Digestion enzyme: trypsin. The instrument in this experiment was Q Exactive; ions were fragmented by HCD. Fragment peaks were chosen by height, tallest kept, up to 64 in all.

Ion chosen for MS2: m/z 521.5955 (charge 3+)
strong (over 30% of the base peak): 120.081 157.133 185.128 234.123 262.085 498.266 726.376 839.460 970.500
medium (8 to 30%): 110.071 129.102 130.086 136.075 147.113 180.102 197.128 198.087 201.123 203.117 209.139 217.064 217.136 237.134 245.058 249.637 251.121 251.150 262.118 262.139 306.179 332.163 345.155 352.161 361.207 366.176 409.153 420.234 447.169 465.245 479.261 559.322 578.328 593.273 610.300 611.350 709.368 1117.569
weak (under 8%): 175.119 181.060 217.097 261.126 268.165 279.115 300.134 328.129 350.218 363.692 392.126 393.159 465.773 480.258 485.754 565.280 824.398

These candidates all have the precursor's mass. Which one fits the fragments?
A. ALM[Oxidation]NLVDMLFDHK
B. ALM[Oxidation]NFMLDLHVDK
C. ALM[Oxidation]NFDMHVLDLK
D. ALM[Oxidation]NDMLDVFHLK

Best fit: B
Per candidate, the matched b and y ions number 4 for A, 17 for B, 7 for C and 4 for D.

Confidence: firm
Marked peaks:
a2 157.133
immonium F 120.081
y7 839.460
y6 726.376
int. M[Oxidation]N 262.085
y8 970.500
int. NF-CO 234.123
b2 185.128
y4 498.266
y5 611.350
immonium H 110.071
y3 361.207
int. M[Oxidation]NF 409.153
y2 262.139
y1 147.113
int. DLH 366.176
y5^2 306.179
int. HV 237.134
int. DLHV 465.245
int. NF 262.118
y1-H2O 129.102
y1-NH3 130.086
int. LH 251.150
int. LDLH 479.261
y7^2 420.234
y4^2 249.637
int. FM-CO 251.121
int. HVD 352.161
int. HV-CO 209.139
b5 593.273
y9 1117.569
b3 332.163
int. LHV 350.218
b3-CH4SO 268.165
y8^2 485.754
int. FM 279.115
int. NFM 393.159
int. LM[Oxidation] 261.126
a5 565.280
y6^2 363.692
y4-H2O 480.258